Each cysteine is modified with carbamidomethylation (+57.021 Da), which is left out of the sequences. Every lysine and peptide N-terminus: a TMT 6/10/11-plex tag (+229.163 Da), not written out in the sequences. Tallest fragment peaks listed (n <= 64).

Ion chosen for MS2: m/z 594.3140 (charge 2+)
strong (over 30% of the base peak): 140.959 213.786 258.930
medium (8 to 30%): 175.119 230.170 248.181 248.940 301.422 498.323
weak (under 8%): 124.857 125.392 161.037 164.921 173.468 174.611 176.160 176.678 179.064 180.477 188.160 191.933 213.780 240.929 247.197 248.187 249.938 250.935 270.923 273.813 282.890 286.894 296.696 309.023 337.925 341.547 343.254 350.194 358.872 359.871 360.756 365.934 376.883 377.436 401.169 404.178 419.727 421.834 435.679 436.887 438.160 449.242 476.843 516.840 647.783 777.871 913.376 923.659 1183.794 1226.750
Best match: no peptide assigned
Observed mass: 1186.613 Da

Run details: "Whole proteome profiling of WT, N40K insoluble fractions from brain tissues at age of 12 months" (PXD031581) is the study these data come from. Species: Mus musculus. Sample conditions: run type: fraction series; material: hippocampus; time: 12 months of age; extract: RIPA-insoluble fraction (8 M urea, 2% SDS); tmt mix: wild type and N40K transgenic; fraction: 36. Digestion enzyme: trypsin. MS/MS on Q Exactive HF, fragmentation by HCD.